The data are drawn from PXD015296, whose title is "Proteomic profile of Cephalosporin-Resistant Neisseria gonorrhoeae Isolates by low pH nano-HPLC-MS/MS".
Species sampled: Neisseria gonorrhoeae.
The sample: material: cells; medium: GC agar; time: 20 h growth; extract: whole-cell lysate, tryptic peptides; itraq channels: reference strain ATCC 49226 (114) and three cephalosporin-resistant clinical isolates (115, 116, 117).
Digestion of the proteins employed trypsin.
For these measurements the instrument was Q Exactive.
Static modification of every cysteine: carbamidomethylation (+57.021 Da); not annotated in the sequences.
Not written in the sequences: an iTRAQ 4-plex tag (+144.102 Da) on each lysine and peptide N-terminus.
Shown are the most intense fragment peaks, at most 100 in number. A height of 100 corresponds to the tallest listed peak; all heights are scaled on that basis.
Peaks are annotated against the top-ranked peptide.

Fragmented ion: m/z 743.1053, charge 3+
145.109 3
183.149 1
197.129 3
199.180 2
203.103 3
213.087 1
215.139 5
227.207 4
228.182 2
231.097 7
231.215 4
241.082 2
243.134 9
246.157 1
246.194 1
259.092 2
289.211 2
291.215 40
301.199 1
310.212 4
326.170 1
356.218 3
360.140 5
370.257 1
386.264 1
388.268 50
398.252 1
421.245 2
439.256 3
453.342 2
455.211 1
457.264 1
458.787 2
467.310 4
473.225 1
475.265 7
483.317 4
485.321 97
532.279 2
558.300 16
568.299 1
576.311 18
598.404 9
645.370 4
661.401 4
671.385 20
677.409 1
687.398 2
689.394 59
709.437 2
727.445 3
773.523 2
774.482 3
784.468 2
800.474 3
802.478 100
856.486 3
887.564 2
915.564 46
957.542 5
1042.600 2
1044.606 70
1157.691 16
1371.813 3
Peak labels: intact tag = 145.109; internal-TL-H2O = 197.129; internal-TE-CO = 203.103; internal-TE-H2O = 213.087; internal-TL = 215.139; internal-TE = 231.097; internal-EE-H2O = 241.082; internal-IE = 243.134; b1 = 246.157; internal-EE = 259.092; y1 = 291.215; internal-LIE = 356.218; internal-TEE = 360.140; y2-H2O = 370.257; y2 = 388.268; internal-ELLT = 457.264; y3-H2O = 467.310; internal-LTEE = 473.225; b3 = 475.265; y3 = 485.321; b4-H2O = 558.300; b4 = 576.311; y4 = 598.404; a5 = 661.401; b5-H2O = 671.385; b5 = 689.394; y5-H2O = 709.437; y5 = 727.445; a6 = 774.482; b6-H2O = 784.468; b6 = 802.478; y6 = 856.486; a7 = 887.564; b7 = 915.564; y7 = 957.542; b8 = 1044.606; b9 = 1157.691; b11 = 1371.813
First choice: TTQTLLIELLTEELPPK, probability 99%
Calculated mass: 2226.2966 Da
Matched intensity: 92%
Cleavages seen: 15 of 16
Protein match: Glycine--tRNA ligase beta subunit (glyS, Q5F4Y7)
Protein's organism: Neisseria gonorrhoeae
Precursor neutral mass: 2226.294 Da
Residues the ladder does not order: T2-Q3